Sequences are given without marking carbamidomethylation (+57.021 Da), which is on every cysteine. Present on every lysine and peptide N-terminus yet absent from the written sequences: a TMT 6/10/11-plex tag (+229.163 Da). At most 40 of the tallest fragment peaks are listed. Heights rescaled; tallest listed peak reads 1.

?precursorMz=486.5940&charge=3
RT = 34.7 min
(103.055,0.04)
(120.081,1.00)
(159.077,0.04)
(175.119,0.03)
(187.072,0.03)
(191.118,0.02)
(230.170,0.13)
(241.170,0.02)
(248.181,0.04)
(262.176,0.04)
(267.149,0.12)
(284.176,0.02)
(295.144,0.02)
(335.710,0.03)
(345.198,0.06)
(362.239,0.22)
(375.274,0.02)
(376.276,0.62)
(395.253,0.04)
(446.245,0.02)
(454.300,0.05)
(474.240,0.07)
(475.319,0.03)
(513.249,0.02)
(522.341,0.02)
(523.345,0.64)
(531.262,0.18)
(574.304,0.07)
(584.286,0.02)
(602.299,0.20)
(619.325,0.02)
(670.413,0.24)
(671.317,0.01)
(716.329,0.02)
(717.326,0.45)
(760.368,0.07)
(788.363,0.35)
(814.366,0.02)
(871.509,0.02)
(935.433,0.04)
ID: DEGAN[Deamidated]AFFK [confident, 99%]
Elemental formula: C61[13C]8H102N12[15N]2O20; Monoisotopic mass: 1456.7604 Da; Share of listed intensity explained: 88%; From protein: ADP/ATP translocase 1 (Slc25a4, P48962); Position in protein: 264-272; Taxon: Mus musculus; Order taken from the database: none
Peak identities: y_1 376.276, y_2 523.345, y_2++ 262.176, y_3 670.413, y_3++ 335.710, b_1 345.198, b_2 474.240, b_3 531.262, b_4 602.299, b_5 717.326, b_6 788.363, b_7 935.433, b_3-H2O 513.249, b_4-H2O 584.286, a_2 446.245, a_4 574.304, a_6 760.368, int EG-CO 159.077, int EG 187.072, int FF-CO 267.149, int FF 295.144, immonium F 120.081, tag ion 230.170

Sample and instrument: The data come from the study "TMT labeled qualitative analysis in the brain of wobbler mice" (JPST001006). Sampled organism(s): Mus musculus. Brain proteins digested, TMT-labelled, pooled, high-pH reversed-phase fractionated; LC-MS/MS on Q Exactive. Conditions of this sample: material: brain; tmt mix: wobbler and wild type; fraction: 5. Protein cleavage by trypsin. Instrument: Q Exactive.